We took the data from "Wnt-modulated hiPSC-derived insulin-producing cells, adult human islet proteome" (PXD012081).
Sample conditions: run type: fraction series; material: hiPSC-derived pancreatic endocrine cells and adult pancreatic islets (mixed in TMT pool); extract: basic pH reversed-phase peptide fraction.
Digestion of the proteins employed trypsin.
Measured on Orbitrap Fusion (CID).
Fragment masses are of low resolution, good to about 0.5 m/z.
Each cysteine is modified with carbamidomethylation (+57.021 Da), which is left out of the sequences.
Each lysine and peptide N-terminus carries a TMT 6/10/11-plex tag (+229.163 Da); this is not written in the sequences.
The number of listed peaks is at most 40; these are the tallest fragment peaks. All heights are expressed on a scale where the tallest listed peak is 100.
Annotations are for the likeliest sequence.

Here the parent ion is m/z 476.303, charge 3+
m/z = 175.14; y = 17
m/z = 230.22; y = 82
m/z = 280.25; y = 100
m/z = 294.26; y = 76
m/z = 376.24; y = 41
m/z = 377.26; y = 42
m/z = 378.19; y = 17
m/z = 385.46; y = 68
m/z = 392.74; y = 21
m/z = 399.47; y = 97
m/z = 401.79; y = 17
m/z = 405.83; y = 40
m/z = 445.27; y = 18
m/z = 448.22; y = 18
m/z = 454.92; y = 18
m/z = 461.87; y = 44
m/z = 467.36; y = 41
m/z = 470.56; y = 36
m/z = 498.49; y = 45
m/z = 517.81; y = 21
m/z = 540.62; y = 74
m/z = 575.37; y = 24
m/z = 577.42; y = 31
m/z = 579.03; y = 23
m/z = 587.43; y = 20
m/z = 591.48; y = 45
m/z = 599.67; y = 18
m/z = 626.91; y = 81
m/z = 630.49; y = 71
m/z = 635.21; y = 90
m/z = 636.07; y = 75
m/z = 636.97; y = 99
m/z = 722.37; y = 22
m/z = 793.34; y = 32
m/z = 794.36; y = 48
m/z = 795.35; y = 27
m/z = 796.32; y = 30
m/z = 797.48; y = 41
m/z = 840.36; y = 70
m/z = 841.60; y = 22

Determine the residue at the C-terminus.
Arginine, i.e. R.

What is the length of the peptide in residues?
The peptide has 8 residues.

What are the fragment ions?
175.14 y1, 840.36 y7, 587.43 b1, 294.26 b1^2+, 797.48 b3, 399.47 b3^2+, 448.22 b4^2+, 498.49 b5^2+, 591.48 b6^2+, 626.91 b7^2+, 470.56 parent-H2O^3+

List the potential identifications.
{"KPIPTWAR": "almost certain"}

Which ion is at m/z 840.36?
That peak, m/z 840.36, is y7: the last 7 residues (PIPTWAR), charge 1+.

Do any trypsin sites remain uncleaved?
Zero missed sites.

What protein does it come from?
Inner centromere protein (INCENP, Q9NQS7), residues 840 to 847.